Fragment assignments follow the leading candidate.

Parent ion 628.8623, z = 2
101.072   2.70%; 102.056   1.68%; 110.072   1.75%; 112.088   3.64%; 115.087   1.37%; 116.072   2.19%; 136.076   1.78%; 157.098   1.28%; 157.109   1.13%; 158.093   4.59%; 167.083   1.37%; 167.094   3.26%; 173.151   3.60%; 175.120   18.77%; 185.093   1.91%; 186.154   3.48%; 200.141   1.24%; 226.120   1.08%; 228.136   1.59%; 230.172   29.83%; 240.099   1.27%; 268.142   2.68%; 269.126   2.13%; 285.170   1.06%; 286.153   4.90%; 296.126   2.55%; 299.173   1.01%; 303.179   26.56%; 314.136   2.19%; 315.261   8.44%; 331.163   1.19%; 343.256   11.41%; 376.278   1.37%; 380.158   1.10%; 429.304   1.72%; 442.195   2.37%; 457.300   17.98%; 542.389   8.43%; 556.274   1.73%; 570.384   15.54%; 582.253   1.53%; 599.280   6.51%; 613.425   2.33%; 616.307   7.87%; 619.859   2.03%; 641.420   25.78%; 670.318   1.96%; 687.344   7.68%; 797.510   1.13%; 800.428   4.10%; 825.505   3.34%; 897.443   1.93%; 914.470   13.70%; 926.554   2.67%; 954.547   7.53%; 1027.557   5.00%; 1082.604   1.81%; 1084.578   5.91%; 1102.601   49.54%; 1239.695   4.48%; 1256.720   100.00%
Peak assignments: 175.120 [y1+] | 303.179 [y2+] | 616.307 [y5+] | 687.344 [y6+] | 800.428 [y7+] | 914.470 [y8+] | 343.256 [b1+] | 457.300 [b2+] | 570.384 [b3+] | 641.420 [b4+] | 825.505 [b6+] | 954.547 [b7+] | 1082.604 [b8+] | 157.109 [y1-H2O+] | 158.093 [y1-NH3+] | 285.170 [y2-H2O+] | 286.153 [y2-NH3+] | 599.280 [y5-NH3+] | 670.318 [y6-NH3+] | 897.443 [y8-NH3+] | 315.261 [a1+] | 429.304 [a2+] | 542.389 [a3+] | 613.425 [a4+] | 797.510 [a6+] | 926.554 [a7+] | 619.859 [prec-H2O++] | 1256.720 [prec+] | 157.098 [int. PS-CO] | 167.083 [int. PS-H2O] | 185.093 [int. PS] | 200.141 [int. NI-CO] | 228.136 [int. NI] | 296.126 [int. PSE-H2O] | 299.173 [int. NIA] | 314.136 [int. PSE] | 442.195 [int. PSEQ] | 101.072 [immonium Q] | 102.056 [immonium E] | 112.088 [immonium R-NH3] | 230.172 [intact tag]
ID: (tmt)-LNIAPSEQR
How sure: high, 99%
PTMs: a TMT 6/10/11-plex tag on the N-terminus
Elemental formula: C51[13C]4H94N15[15N]O17
Calculated mass: 1255.7087 Da
Error: +1.0 ppm
Matched intensity: 79%
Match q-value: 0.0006
Protein match: Insulinase family protein (H16_A0365, Q0KEQ5)
Location: 263-271
Neutral mass: 1255.710 Da
Residues the ladder does not order: P5-S6

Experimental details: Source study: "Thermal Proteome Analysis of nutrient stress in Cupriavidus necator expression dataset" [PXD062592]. Organism of origin: Cupriavidus necator H16. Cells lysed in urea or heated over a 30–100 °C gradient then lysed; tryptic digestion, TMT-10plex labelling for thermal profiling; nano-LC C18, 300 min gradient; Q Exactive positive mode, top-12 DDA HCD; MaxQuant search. Protease: trypsin. The instrument used was Q Exactive. Fragments with a clear isotope pattern were recalculated as singly charged ions.